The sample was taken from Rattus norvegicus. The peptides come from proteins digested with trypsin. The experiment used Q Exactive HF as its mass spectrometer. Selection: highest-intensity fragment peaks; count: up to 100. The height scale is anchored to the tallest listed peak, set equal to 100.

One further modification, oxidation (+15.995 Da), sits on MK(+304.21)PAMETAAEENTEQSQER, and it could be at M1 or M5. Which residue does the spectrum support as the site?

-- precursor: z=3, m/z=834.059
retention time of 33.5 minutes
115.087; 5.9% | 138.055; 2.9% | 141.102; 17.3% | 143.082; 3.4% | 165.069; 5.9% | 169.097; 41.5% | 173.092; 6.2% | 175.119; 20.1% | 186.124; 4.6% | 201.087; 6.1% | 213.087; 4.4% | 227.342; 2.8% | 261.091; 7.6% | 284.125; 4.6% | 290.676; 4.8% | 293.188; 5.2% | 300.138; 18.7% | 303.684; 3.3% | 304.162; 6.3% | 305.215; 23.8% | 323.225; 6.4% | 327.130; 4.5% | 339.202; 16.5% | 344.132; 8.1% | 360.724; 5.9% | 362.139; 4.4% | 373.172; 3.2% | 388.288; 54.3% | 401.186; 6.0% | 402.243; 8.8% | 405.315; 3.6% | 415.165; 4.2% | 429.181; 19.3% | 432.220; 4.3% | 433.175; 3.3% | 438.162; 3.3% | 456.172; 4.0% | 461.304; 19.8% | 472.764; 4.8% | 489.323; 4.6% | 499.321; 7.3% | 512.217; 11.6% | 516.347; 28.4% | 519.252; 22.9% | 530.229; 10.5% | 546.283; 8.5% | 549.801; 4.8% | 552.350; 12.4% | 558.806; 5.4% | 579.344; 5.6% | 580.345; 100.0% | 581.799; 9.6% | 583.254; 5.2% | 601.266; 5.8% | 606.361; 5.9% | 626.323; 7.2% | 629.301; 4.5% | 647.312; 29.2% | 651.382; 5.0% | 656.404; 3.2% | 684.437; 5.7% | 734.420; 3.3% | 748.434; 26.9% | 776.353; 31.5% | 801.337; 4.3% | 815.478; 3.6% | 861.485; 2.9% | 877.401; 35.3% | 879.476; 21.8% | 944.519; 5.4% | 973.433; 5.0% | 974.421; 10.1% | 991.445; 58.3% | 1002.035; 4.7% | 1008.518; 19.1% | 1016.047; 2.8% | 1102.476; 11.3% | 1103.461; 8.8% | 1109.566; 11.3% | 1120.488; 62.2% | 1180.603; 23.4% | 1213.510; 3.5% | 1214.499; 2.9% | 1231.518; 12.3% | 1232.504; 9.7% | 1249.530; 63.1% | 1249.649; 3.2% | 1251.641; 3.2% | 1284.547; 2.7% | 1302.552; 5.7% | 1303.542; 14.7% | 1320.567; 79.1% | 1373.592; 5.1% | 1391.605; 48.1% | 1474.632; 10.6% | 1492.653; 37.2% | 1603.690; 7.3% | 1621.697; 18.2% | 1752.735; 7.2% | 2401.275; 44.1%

The location is M1: M(+15.99)K(+304.21)PAMETAAEENTEQSQER. For b_3++ at 339.202, b_2 at 580.345 and b_4 at 748.434, M1 gives a match and placement on M5 gives none.

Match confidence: 0.98
Marked peaks:
mz,ion
175.119,y_1
304.162,y_2
432.220,y_3
519.252,y_4
647.312,y_5
776.353,y_6
877.401,y_7
991.445,y_8
1120.488,y_9
1249.530,y_10
1320.567,y_11
1391.605,y_12
1492.653,y_13
1621.697,y_14
1752.735,y_15
580.345,b_2
290.676,b_2++
339.202,b_3++
748.434,b_4
879.476,b_5
1008.518,b_6
1109.566,b_7
1180.603,b_8
1251.641,b_9
626.323,b_9++
629.301,y_5-H2O
973.433,y_8-H2O
974.421,y_8-NH3
1102.476,y_9-H2O
1103.461,y_9-NH3
1231.518,y_10-H2O
1232.504,y_10-NH3
1302.552,y_11-H2O
1303.542,y_11-NH3
1373.592,y_12-H2O
1474.632,y_13-H2O
1603.690,y_14-H2O
516.347,b_2-CH4SO
684.437,b_4-CH4SO
815.478,b_5-CH4SO
944.519,b_6-CH4SO
546.283,b_7-H2O++
581.799,b_8-H2O++
552.350,a_2
115.087,internal-AA-CO
141.102,internal-PA-CO
143.082,internal-AA
169.097,internal-PA
173.092,internal-TA
201.087,internal-AE
261.091,internal-ME
300.138,internal-PAM
362.139,internal-MET
373.172,internal-ETAA
429.181,internal-PAME
433.175,internal-AMET
530.229,internal-PAMET
601.266,internal-PAMETA
305.215,intact tag